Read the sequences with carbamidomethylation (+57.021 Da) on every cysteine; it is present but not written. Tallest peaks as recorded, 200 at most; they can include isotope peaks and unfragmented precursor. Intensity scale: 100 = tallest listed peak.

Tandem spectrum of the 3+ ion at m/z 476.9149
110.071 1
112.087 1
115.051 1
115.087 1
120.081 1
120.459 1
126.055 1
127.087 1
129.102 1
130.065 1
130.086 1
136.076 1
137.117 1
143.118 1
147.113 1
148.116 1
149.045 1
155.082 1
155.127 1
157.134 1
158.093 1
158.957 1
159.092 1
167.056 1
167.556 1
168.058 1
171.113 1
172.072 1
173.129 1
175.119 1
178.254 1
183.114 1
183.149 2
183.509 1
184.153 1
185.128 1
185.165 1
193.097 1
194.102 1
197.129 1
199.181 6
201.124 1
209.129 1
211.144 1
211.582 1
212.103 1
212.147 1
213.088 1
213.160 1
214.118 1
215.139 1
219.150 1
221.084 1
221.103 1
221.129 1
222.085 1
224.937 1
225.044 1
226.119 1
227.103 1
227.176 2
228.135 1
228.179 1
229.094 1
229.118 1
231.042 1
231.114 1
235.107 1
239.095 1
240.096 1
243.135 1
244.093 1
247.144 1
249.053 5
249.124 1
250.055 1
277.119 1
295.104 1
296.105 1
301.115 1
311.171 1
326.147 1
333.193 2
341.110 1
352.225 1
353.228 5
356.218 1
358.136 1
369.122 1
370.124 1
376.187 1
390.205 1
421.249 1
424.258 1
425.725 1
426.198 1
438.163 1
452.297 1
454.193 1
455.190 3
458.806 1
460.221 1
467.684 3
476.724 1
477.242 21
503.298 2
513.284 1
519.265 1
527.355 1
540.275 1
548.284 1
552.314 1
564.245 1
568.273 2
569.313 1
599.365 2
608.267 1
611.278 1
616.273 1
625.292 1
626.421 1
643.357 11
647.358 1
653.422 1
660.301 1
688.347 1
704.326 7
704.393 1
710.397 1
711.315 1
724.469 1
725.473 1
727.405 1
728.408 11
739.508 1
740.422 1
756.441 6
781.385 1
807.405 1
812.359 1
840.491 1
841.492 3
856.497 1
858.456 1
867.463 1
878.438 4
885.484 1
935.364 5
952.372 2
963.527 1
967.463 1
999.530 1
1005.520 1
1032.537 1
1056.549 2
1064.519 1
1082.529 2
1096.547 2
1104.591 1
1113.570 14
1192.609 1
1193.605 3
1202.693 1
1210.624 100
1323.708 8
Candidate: no confident match
Observed mass: 1427.723 Da

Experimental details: Source organism: Homo sapiens. Experimental condition: strain: Jurkat T cells with heavy-labelled Raji B cells; material: PD-1-OST affinity-purified complexes from cell lysate; extract: Strep-Tactin affinity purification. Proteolytic enzyme: trypsin. The mass spectrometer used for acquisition was Orbitrap Fusion Lumos. These are deconvoluted peaks, so an ion of higher charge, the precursor included, can appear at its 1+ m/z.